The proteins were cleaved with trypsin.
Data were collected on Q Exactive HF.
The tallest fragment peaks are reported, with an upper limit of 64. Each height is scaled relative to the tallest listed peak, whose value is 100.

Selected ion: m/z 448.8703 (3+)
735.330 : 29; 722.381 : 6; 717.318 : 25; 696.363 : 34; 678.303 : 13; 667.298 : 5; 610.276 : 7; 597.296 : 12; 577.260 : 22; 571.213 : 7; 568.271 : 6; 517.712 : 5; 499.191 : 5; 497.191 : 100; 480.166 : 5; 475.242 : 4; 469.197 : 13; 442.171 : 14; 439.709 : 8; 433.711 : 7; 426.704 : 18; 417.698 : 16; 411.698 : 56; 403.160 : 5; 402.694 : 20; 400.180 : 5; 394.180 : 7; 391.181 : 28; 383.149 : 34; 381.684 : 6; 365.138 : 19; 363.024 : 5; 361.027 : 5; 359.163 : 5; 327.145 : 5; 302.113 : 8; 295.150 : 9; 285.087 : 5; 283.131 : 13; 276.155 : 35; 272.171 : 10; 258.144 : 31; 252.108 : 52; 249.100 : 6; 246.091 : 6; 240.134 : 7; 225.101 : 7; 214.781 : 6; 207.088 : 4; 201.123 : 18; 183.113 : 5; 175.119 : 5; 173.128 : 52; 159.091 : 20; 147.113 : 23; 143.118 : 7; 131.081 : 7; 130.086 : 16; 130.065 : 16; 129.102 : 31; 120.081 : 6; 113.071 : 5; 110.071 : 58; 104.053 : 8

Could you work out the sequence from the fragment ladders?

Charge 3+ and m/z 448.8703 put the neutral mass of the precursor at 1343.589 Da.

In the y series, reading runs from the C-terminus and begins at water plus a proton (19.018):
y1 147.113: +128.095 = K
y2 276.155: +129.042 = E
y3 391.181: +115.026 = D
y4 577.260: +186.079 = W
y5 678.303: +101.043 = T
y6 735.330: +57.027 = G
Subtract the last y ion from the whole peptide (MH+): 609.27 = unidentified residues

Here is the b series, read from the N-terminus and starting from a proton (1.007):
b2 252.108: +251.101 = possibly H + N
b3 383.149: +131.041 = M
b4 497.191: +114.042 = N
b5 610.276: +113.085 = L/I
b6 667.298: +57.022 = G

Partial sequence: (251.101 Da)MNLGTWDEK. Read L as L or I.

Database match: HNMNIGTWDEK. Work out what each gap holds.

251.101 = HN (calculated 251.102)
Its calculated mass is 1343.593 Da, and the precursor gives 1343.589.

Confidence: secure, 99%
Peak identities: 497.191 = b4+, 110.071 = immonium H, 252.108 = b2+, 276.155 = y2+, 383.149 = b3+, 258.144 = y2-H2O+, 129.102 = y1-H2O+, 735.330 = y6+, 391.181 = y3+, 717.318 = y6-H2O+, 147.113 = y1+, 577.260 = y4+, 159.091 = immonium W, 365.138 = b3-H2O+, 130.086 = y1-NH3+, 678.303 = y5+, 469.197 = b8-NH3++, 302.113 = WD internal, 104.053 = immonium M, 610.276 = b5+, 246.091 = NM internal, 249.100 = b4++, 667.298 = b6+, 359.163 = y6-H2O++, 403.160 = TWD internal, 480.166 = b4-NH3+